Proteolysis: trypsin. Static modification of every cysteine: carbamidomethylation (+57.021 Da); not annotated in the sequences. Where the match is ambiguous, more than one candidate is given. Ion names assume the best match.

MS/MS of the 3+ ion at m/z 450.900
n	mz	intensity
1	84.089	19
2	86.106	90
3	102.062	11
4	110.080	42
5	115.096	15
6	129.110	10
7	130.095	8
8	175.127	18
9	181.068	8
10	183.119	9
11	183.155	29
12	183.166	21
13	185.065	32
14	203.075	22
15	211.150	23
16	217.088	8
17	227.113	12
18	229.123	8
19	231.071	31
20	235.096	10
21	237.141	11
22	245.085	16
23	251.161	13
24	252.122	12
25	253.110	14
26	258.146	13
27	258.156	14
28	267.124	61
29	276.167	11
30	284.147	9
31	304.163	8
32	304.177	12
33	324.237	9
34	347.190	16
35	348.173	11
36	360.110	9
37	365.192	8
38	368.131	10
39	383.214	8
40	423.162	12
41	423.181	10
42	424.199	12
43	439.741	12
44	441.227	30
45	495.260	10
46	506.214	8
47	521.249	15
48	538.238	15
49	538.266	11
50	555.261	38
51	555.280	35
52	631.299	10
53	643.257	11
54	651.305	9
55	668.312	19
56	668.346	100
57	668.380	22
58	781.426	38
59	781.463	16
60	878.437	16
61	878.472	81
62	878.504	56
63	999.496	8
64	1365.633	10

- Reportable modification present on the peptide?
  No modifications to list.

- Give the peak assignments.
  229.123,b2
304.163,y2
365.192,internal LNH
424.199,y3-NH3
439.741,y7²⁺
441.227,y3
495.260,y8-H2O²⁺
538.238,y4-NH3
555.261,y4
668.346,y5
781.426,y6
878.472,y7

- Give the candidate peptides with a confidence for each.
  1. IDDEPILNHER (0.95)

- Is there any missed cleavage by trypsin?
  None present.

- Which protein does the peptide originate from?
  Pyruvate flavodoxin oxidoreductase subunit gamma (porG, A0A1Q4N5G2, Helicobacter pylori), residues 53 to 63 (shared; other genes: 1).